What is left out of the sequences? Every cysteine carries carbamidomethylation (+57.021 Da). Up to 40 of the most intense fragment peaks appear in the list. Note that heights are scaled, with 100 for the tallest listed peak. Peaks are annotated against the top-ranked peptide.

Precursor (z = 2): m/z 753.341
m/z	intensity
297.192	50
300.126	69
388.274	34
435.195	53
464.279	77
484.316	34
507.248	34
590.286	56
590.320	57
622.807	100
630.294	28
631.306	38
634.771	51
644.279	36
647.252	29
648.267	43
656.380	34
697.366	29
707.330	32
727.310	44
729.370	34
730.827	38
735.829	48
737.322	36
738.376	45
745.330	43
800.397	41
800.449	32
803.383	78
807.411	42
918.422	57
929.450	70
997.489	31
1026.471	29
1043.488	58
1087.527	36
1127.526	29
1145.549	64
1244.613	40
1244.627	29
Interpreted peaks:
mz,ion
630.294,y4
729.370,y5
800.397,y6
929.450,y7
1043.488,y8
300.126,b3
1026.471,y8-NH3
First choice: ANNYNEAVY[+79.9663]LVR (0.99)
Modified residues: phosphorylation on Y9 | Calculated mass: 1504.6712 Da | Protein's organism: Homo sapiens | Order not fixed by the main ion series: A1-N3, Y9-R12

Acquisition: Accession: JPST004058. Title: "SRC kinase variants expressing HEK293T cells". Biological source: Homo sapiens. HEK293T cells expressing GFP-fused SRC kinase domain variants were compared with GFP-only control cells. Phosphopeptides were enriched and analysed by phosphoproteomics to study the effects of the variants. The sample: strain: HEK293T; material: cell lysate; extract: TiO2 phosphopeptide enrichment. For digestion, trypsin was used.